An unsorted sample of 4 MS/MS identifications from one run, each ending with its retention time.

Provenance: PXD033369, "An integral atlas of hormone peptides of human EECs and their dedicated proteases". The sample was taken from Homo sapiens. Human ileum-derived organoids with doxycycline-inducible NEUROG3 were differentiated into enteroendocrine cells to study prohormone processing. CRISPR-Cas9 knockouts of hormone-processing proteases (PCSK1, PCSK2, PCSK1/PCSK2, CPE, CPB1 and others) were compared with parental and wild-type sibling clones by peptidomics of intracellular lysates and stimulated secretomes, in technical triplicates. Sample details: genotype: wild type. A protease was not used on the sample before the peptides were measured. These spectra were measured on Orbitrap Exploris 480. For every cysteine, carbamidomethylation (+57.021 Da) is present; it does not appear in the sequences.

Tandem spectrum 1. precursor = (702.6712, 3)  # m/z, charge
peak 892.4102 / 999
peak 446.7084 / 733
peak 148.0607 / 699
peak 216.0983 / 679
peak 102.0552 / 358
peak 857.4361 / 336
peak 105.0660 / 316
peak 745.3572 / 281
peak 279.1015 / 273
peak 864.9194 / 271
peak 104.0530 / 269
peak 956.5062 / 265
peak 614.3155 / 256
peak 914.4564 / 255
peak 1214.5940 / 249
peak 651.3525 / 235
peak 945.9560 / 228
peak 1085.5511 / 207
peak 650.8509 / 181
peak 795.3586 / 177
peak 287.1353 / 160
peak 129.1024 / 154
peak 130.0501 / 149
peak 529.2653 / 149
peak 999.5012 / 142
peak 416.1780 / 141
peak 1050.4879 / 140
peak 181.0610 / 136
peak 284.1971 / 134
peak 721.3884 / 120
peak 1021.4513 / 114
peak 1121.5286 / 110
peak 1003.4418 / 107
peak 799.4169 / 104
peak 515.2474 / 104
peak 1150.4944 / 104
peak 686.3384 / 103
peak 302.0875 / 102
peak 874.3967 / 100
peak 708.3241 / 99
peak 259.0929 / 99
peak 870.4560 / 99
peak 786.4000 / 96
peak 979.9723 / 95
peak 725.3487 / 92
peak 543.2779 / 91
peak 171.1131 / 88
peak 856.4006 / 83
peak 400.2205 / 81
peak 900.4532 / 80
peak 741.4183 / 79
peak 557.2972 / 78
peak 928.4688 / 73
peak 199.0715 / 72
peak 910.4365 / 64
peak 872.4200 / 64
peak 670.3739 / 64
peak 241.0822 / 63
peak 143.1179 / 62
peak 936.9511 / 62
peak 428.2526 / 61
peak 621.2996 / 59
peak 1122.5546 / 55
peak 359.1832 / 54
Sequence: SQAELKEAVEEPSSKDVME (0.99)
Peaks accounted for: 148.0607 (y1+ +E), 279.1015 (y2+ +M), 708.3241 (y6+), 795.3586 (y7+ +S), 892.4102 (y8+ +P), 446.7084 (y8++), 1021.4513 (y9+ +E), 1150.4944 (y10+ +E), 910.4365 (y16++), 945.9560 (y17++ +A), 216.0983 (b2+ +SQ), 287.1353 (b3+ +A), 416.1780 (b4+ +E), 529.2653 (b5+ +L), 786.4000 (b7+ +KE), 857.4361 (b8+ +A), 956.5062 (b9+ +V), 1085.5511 (b10+ +E), 543.2779 (b10++), 1214.5940 (b11+ +E), 864.9194 (b16++), 914.4564 (b17++ +V), 979.9723 (b18++ +M), 130.0501 (y1-H2O+), 874.3967 (y8-H2O+), 1003.4418 (y9-H2O+), 936.9511 (y17-H2O++), 199.0715 (b2-NH3+), 856.4006 (b16-NH3++), 143.1179 (internal AV-CO), 171.1131 (internal AV), 241.0822 (internal EE-H2O), 259.0929 (internal EE), 400.2205 (internal PSSK), 428.2526 (internal KEAV), 515.2474 (internal PSSKD), 614.3155 (internal PSSKDV), 102.0552 (E immonium), 104.0530 (M immonium)
RT: 38.0 min

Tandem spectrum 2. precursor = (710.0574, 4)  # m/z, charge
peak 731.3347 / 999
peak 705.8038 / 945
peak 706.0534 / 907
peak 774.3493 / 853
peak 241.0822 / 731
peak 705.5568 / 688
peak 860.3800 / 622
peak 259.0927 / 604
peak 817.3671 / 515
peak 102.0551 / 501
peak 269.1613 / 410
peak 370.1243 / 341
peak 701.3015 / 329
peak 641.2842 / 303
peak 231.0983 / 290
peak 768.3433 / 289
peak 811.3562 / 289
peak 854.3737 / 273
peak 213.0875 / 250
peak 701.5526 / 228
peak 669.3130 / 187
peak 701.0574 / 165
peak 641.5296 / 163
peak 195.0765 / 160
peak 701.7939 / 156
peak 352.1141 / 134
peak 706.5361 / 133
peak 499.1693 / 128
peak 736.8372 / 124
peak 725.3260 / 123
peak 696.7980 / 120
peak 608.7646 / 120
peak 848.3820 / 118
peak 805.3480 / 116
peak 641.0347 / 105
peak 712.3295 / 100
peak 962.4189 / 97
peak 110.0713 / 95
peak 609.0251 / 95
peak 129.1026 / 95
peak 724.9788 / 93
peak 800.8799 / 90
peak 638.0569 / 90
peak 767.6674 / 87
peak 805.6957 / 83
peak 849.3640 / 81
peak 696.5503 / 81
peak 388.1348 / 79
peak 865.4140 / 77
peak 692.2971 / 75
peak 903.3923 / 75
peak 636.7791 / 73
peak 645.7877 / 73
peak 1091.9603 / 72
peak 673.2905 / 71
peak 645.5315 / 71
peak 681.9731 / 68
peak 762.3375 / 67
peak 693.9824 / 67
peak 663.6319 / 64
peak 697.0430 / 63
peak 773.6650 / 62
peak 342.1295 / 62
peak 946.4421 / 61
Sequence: EEEEEGENYQKGERGEDSSEEKHL (0.99)
Peaks accounted for: 269.1613 (y2+ +HL), 736.8372 (y13++), 800.8799 (y14++ +K), 946.4421 (y16++ +YQ), 669.3130 (y17+++ +N), 712.3295 (y18+++ +E), 731.3347 (y19+++ +G), 774.3493 (y20+++ +E), 817.3671 (y21+++ +E), 860.3800 (y22+++ +E), 645.5315 (y22++++), 903.3923 (y23+++ +E), 259.0927 (b2+ +EE), 388.1348 (b3+ +E), 241.0822 (b2-H2O+), 370.1243 (b3-H2O+), 499.1693 (b4-H2O+), 102.0551 (a1+), 231.0983 (a2+), 705.5568 (precursor-H2O++++), 705.8038 (precursor-NH3++++), 110.0713 (H immonium), 645.7877 (y22++++ isotope), 706.0534 (precursor-NH3++++ isotope)
RT: 14.7 min

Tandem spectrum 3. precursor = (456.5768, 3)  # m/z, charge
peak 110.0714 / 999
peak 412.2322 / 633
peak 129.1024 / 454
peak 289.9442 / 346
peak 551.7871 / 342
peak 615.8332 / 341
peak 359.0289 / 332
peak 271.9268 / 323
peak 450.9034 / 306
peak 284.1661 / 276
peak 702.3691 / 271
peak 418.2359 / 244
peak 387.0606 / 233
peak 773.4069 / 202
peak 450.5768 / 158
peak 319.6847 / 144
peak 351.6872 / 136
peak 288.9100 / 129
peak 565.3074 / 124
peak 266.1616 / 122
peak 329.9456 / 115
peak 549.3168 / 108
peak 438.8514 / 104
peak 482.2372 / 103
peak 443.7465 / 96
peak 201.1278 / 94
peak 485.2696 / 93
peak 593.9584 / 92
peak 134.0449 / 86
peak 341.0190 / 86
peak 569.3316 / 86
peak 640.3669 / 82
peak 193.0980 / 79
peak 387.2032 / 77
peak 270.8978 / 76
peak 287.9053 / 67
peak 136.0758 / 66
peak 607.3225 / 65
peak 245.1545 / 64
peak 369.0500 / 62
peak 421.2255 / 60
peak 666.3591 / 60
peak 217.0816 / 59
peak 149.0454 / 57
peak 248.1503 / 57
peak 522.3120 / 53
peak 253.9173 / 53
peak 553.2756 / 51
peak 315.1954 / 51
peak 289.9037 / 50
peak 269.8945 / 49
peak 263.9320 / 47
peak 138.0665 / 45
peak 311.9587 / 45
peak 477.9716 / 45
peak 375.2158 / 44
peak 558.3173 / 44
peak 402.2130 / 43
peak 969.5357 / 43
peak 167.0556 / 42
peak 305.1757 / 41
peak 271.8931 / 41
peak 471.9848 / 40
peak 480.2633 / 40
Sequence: HKSEIAHRFKD (0.99)
Peaks accounted for: 134.0449 (y1+ +D), 565.3074 (y4+ +RFK), 702.3691 (y5+ +H), 351.6872 (y5++), 773.4069 (y6+ +A), 387.2032 (y6++), 443.7465 (y7++ +I), 551.7871 (y9++ +SE), 615.8332 (y10++ +K), 266.1616 (b2+ +HK), 482.2372 (b4+ +SE), 666.3591 (b6+ +IA), 402.2130 (b7++ +H), 480.2633 (b8++ +R), 607.3225 (y10-NH3++), 248.1503 (b2-H2O+), 450.5768 (precursor-H2O+++), 450.9034 (precursor-NH3+++), 217.0816 (internal SE), 569.3316 (internal HRFK), 110.0714 (H immonium)
RT: 12.4 min

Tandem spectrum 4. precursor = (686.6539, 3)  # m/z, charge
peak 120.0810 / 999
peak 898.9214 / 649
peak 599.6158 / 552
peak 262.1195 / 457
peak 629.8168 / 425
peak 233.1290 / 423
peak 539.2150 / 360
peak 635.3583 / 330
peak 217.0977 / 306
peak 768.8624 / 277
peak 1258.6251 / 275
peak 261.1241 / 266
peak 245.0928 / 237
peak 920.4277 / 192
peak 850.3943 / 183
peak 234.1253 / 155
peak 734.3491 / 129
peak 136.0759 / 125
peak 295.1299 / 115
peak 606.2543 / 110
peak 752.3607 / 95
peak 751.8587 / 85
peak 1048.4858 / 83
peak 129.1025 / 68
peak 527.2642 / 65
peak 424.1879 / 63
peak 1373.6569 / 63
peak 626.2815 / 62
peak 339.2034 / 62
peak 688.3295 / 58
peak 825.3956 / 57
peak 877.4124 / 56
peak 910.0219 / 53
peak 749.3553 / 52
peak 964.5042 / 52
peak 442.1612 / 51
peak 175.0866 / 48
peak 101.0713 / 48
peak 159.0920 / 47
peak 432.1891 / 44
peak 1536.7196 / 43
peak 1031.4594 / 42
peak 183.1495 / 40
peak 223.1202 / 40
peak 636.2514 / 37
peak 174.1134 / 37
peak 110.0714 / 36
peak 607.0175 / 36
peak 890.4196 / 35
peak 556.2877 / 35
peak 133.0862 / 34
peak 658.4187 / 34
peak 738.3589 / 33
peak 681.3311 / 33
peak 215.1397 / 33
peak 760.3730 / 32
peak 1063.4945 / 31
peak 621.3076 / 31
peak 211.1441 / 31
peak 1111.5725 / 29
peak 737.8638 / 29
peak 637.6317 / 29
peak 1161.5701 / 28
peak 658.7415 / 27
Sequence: FNPYYDPLQWKSSHFE (0.99)
Peaks accounted for: 295.1299 (y2+ +FE), 432.1891 (y3+ +H), 606.2543 (y5+ +SS), 734.3491 (y6+ +K), 920.4277 (y7+ +W), 1048.4858 (y8+ +Q), 1161.5701 (y9+ +L), 1258.6251 (y10+ +P), 629.8168 (y10++), 1373.6569 (y11+ +D), 1536.7196 (y12+ +Y), 768.8624 (y12++), 850.3943 (y13++ +Y), 898.9214 (y14++ +P), 599.6158 (y14+++), 637.6317 (y15+++ +N), 262.1195 (b2+ +FN), 1031.4594 (y8-NH3+), 621.3076 (y10-NH3++), 245.0928 (b2-NH3+), 234.1253 (a2+), 183.1495 (internal PL-CO), 211.1441 (internal PL), 233.1290 (internal PY-CO), 261.1241 (internal PY), 339.2034 (internal PLQ), 424.1879 (internal PYY), 442.1612 (internal YYD), 539.2150 (internal PYYD), 749.3553 (internal PYYDPL), 101.0713 (Q immonium), 110.0714 (H immonium), 120.0810 (F immonium), 136.0759 (Y immonium), 159.0920 (W immonium)
RT: 74.6 min